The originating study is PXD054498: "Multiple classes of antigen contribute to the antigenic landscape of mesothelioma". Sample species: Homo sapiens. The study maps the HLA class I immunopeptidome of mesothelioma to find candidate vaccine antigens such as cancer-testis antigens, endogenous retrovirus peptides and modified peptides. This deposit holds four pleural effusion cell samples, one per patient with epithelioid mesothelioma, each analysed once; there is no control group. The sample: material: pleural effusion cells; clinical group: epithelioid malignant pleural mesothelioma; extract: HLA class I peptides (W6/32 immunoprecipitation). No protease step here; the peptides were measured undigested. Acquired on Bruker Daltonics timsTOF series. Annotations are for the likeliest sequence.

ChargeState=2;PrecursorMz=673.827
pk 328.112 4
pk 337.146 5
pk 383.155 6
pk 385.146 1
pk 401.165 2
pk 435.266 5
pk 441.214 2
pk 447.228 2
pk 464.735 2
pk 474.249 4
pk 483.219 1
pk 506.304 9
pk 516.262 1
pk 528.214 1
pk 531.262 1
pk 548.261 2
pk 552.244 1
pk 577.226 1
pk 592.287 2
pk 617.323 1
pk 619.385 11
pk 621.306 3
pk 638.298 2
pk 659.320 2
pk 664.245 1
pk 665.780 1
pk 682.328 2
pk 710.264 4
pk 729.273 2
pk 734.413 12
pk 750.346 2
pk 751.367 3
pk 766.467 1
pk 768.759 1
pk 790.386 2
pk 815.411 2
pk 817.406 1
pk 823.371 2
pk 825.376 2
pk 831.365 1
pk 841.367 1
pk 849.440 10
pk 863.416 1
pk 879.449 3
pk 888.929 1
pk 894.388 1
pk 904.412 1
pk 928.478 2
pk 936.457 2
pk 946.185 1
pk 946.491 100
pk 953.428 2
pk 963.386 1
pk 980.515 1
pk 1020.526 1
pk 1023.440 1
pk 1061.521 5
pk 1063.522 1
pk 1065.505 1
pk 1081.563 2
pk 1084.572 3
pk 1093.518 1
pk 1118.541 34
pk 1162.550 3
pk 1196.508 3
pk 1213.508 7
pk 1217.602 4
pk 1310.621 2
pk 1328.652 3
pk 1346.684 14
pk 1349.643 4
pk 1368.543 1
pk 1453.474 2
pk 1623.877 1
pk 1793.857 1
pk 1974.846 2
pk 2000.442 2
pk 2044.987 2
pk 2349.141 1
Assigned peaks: {"y3+ +FLR": 435.266, "y4+ +A": 506.304, "y5+ +L": 619.385, "y6+ +D": 734.413, "y7+ +D": 849.440, "y8+ +P": 946.491, "y9+ +D": 1061.521, "y9++": 531.262, "y10+ +G": 1118.541, "y11+ +V": 1217.602, "b4+": 401.165, "y8-H2O+": 928.478, "y8-H2O++": 464.735, "b4-H2O+": 383.155, "b7-H2O+": 710.264, "b9-H2O+": 894.388, "int. DPD": 328.112}
Assignment: EVGDPDDLAFLR
Confidence in the match: very high, 99%
Modified residues: none
Cleavages seen: 9 of 11
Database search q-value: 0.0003
Residues whose order the peaks leave open: F10-R12